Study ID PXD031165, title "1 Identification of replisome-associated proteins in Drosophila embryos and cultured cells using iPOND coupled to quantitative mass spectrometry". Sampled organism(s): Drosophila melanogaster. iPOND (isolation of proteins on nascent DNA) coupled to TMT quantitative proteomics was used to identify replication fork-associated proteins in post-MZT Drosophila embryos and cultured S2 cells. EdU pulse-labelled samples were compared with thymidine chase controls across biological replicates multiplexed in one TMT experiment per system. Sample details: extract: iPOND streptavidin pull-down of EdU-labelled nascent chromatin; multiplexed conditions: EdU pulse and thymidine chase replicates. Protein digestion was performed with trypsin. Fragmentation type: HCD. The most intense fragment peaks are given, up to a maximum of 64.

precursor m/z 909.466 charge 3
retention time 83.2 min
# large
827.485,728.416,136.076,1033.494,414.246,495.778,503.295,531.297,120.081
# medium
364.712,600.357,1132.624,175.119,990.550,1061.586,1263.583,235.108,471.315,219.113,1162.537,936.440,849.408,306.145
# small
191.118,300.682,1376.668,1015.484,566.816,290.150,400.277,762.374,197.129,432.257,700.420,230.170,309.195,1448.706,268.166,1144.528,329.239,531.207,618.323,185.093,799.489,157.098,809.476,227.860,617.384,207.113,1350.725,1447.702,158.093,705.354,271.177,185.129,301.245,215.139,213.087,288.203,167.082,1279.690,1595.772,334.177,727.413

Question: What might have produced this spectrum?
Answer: (tmt)-VAAEQVYAAFALTEPSSGSDAGSIR 99%

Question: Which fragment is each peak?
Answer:
827.485  b6
728.416  b5
136.076  immonium Y
1033.494  y11
414.246  y4-H2O
503.295  y5
120.081  immonium F
600.357  b4
1132.624  b9
175.119  y1
990.550  b7
1061.586  b8
1263.583  y13
235.108  int YA
471.315  b3
219.113  int AF
1162.537  y12
936.440  y10
849.408  y9
306.145  int YAA
191.118  int AF-CO
1376.668  y14
1015.484  y11-H2O
290.150  int AAF
400.277  b2
762.374  y8
197.129  int LT-H2O
432.257  y4
700.420  a5
230.170  intact tag
1448.706  y15+i
1144.528  y12-H2O
329.239  b1
531.207  int PSSGSD
618.323  y6
185.093  int PS
799.489  a6
157.098  int PS-CO
809.476  b6-H2O
207.113  int YA-CO
1350.725  b11
1447.702  y15
158.093  y1-NH3
705.354  y7
271.177  y2-NH3
185.129  int AL
301.245  a1
215.139  int LT
288.203  y2
167.082  int PS-H2O
1279.690  b10
334.177  int VYA

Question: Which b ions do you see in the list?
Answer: b1, b2, b3, b4, b5, b6, b7, b8, b9, b10 and b11.

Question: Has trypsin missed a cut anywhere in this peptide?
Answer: Zero missed sites.

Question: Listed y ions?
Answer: y1, y2, y4, y5, y6, y7, y8, y9, y10, y11, y12, y13, y14 and y15.

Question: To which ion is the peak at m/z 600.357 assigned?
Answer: m/z 600.357 is due to b4, that is, the first 4 residues (VAAE), charge 1+.